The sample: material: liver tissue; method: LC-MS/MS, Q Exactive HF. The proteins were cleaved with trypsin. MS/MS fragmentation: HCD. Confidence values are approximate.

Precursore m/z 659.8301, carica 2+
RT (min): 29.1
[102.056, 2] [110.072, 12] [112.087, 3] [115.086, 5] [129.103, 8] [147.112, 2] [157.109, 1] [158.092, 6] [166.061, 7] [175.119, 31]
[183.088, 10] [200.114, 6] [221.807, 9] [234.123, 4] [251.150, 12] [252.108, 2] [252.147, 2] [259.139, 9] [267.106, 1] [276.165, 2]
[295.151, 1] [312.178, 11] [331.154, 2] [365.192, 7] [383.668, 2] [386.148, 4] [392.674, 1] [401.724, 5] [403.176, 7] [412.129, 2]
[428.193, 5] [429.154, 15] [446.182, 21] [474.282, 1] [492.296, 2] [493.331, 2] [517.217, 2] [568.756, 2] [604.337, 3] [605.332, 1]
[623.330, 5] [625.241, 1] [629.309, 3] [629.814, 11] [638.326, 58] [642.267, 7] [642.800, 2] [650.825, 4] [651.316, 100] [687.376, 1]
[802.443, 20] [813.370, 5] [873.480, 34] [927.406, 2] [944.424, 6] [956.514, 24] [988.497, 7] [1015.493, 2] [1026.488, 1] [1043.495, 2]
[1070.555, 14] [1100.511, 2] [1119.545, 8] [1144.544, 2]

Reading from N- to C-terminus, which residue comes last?
R, that is, arginine.

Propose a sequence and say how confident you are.
[Carbamyl]-RMDAPTSAAVTR [firm]

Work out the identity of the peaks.
112.087: R-NH3 immonium
157.109: y1-H2O
158.092: y1-NH3
175.119: y1
200.114: b1
259.139: y2-NH3
276.165: y2
331.154: b2
392.674: b7-H2O²⁺
401.724: y8²⁺
428.193: b8-H2O²⁺
429.154: b3-NH3
446.182: b3
517.217: b4
604.337: y6
650.825: parent-H2O²⁺
651.316: parent-NH3²⁺
687.376: y7-H2O
802.443: y8
873.480: y9
927.406: b9-NH3
944.424: b9
988.497: y10
1015.493: a10
1043.495: b10
1119.545: y11
1144.544: b11

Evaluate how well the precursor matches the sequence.
The theoretical m/z is 659.8302, which gives an error of -0.2 ppm.

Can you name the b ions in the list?
b1, b2, b3, b4, b9, b10 and b11.

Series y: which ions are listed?
y1, y2, y6, y8, y9, y10 and y11.

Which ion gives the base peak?
m/z 651.316 is identified as parent-NH3²⁺, representing the whole peptide after loss of ammonia.